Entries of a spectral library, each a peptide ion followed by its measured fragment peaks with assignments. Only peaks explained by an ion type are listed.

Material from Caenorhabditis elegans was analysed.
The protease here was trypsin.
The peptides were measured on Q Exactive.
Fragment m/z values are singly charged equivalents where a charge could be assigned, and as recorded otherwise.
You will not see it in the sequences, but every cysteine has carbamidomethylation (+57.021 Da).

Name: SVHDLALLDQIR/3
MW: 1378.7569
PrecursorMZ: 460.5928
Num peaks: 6
175.119 47 y1
416.260 29 y3
439.195 9 b4
531.285 100 y4
623.315 92 b6
644.372 58 y5
ID confidence: very high

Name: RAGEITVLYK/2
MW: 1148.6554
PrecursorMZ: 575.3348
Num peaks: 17
147.113 28 y1
292.165 5 y2-H2O
310.176 28 y2
364.209 3 b7++
414.209 3 b4
423.258 6 y3
566.824 2 parent-NH3++
610.330 12 b6-H2O
628.339 12 b6
699.413 12 a7
709.397 6 b7-H2O
727.409 39 b7
812.500 21 a8
840.492 47 b8
975.561 15 a9
1003.555 17 b9
1149.663 100 parent
ID confidence: very high